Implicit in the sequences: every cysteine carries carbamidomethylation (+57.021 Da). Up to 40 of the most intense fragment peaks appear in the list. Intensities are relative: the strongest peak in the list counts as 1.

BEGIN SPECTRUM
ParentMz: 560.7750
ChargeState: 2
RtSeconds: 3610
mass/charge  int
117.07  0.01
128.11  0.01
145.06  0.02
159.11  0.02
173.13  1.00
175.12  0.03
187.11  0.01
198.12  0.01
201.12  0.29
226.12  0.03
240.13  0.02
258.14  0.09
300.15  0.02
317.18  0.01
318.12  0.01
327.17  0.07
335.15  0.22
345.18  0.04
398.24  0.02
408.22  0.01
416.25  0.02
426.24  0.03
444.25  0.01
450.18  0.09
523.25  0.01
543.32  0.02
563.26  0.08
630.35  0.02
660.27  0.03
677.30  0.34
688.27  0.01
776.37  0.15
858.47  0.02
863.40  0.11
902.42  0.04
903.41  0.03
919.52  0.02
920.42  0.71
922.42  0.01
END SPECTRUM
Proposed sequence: SLGSVNLDCR
Probability: 99%
Next best: none in contention
PTMs: only the fixed ones; Mass error: +1.1 ppm; Matched intensity: 93%; Bonds covered: 8 of 9; Observed mass: 1119.535 Da; Residues the ladder does not order: S1-L2
Assigned peaks: internal GS-CO at 117.07 | internal GS at 145.06 | internal SV-CO at 159.11 | a2 at 173.13 | y1 at 175.12 | internal SV at 187.11 | b2 at 201.12 | b3-H2O at 240.13 | b3 at 258.14 | a4 at 317.18 | y2-NH3 at 318.12 | b4-H2O at 327.17 | y2 at 335.15 | b4 at 345.18 | a5 at 416.25 | b5-H2O at 426.24 | b5 at 444.25 | y3 at 450.18 | y4 at 563.26 | y5-NH3 at 660.27 | y5 at 677.30 | y6 at 776.37 | y7 at 863.40 | y8-H2O at 902.42 | y8 at 920.42

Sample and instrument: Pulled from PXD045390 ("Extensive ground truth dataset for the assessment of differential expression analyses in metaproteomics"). The digest was prepared with trypsin. Instrument: Orbitrap Exploris 480, HCD.